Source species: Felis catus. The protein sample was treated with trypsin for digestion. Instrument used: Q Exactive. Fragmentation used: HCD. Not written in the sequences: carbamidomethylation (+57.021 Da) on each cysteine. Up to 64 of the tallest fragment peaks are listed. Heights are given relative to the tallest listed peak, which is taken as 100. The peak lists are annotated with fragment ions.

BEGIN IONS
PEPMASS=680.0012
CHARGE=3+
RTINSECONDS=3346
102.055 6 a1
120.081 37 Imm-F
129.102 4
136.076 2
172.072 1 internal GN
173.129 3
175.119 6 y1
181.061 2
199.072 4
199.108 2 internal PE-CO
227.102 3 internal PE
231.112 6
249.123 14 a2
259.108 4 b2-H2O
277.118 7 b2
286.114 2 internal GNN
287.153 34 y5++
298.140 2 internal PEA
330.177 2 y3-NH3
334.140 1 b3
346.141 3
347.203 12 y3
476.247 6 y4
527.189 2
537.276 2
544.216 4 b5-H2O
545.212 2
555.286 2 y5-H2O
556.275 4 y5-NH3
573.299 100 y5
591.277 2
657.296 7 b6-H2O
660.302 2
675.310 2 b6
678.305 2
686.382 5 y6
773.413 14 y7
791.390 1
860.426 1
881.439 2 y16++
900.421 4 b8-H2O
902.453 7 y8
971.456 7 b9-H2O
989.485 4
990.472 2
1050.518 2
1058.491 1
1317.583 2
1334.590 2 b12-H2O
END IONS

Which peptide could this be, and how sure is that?
EFGNNLKDAFESIPEATR
Chance of being right: 99%